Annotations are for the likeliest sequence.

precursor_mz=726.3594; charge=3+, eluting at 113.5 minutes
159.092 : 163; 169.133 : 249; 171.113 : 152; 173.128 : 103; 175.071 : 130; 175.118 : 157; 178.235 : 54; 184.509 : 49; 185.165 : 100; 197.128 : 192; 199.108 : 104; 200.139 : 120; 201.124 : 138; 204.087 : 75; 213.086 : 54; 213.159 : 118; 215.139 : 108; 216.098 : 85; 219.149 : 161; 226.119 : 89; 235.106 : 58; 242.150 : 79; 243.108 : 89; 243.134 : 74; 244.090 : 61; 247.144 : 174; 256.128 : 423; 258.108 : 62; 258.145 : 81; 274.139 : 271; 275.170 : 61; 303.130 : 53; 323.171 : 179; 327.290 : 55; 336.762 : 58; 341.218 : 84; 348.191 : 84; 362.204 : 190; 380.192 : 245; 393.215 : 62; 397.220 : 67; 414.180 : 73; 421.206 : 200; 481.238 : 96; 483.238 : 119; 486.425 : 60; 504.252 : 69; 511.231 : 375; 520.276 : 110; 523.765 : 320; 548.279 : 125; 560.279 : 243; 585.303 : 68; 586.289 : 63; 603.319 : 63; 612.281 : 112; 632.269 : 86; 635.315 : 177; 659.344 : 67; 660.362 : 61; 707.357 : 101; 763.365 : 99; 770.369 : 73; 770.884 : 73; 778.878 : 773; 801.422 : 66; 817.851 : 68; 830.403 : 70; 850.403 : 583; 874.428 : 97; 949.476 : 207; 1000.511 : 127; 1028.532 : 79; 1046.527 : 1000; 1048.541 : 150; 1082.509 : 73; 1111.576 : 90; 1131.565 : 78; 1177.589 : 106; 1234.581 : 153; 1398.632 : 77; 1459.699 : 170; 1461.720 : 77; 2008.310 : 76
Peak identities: 275.170: y2 +QK; 362.204: y3 +S; 548.279: y4 +W; 635.315: y5 +S; 763.365: y6 +Q; 850.403: y7 +S; 949.476: y8 +V; 1046.527: y9 +P; 523.765: y9^2; 1234.581: y11 +GM; 1459.699: y13 +PQ; 778.878: y14^2 +P; 175.071: b2 +SS; 274.139: b3 +V; 421.206: b4 +F; 520.276: b5 +V; 1000.511: b10; 1131.565: b11 +M; 258.145: y2-NH3; 1028.532: y9-H2O; 770.369: y14-NH3^2; 256.128: b3-H2O; 603.319: b6-H2O; 393.215: a4; 169.133: int. PV-CO; 171.113: int. TP-CO; 173.128: int. VT-CO; 197.128: int. PV; 199.108: int. TP; 201.124: int. VT; 216.098: int. SQ; 219.149: int. VF-CO; 226.119: int. PQ; 247.144: int. VF; 303.130: int. SQS; 323.171: int. PPQ; 348.191: int. FVT; 380.192: int. PPQG; 414.180: int. PQGM; 511.231: int. PPQGM; 159.092: imm(W)
Suggested sequence: SSVFVTPPQGMPVSQSWSQK (confident, 99%)
Modified residues: none
Elemental formula: C97H149N25O30S
Precursor mass error: -2.7 ppm
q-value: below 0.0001
Residues the ladder does not order: P8-Q9, Q19-K20

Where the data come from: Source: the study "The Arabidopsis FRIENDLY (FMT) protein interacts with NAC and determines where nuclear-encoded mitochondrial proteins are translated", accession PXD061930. Origin (species): Arabidopsis thaliana. Conditions of this sample: material: seedlings; time: 8 days growth, 6 h biotin labelling; medium: liquid medium; extract: streptavidin-purified biotinylated proteins, on-bead trypsin digest. The peptides come from proteins digested with trypsin. MS used: Q Exactive Plus.